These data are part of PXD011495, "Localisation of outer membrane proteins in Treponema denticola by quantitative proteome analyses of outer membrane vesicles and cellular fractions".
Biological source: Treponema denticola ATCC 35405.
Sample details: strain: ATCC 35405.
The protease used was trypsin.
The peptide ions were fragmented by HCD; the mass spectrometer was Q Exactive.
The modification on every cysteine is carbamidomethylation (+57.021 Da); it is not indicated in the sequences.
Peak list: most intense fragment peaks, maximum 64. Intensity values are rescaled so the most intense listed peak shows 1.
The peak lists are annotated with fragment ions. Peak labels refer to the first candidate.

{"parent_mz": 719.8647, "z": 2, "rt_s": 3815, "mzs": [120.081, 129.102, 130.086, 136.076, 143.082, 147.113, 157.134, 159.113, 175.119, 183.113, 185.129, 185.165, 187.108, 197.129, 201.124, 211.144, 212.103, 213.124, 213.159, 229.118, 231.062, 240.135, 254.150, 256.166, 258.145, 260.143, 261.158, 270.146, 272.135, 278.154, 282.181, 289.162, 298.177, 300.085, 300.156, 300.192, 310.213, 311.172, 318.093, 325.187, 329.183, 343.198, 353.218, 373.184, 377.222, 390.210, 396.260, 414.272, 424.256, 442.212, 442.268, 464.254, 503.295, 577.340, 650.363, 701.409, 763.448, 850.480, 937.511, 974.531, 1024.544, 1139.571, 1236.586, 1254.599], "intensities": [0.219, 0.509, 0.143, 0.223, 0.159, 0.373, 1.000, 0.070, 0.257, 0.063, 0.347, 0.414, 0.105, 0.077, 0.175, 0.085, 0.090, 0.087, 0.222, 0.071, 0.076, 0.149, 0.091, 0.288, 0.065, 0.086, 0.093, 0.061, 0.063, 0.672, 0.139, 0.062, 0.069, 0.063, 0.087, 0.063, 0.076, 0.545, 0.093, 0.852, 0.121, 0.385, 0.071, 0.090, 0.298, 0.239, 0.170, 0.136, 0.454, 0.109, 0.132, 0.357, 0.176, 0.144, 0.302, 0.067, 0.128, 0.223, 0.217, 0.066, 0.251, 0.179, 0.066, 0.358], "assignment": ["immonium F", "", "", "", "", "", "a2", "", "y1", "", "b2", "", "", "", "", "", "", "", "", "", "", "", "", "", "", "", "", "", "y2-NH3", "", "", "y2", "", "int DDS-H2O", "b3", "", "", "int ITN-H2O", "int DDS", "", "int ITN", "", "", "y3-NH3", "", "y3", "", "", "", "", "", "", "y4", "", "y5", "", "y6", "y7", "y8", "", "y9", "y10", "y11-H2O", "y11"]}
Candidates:
1) AIDDSSSLFITNR - very strong
Formula: C61H99N17O23
Mass error: +3.4 ppm
Intensity explained: 39%
Order not shown by the fragments: A1-I2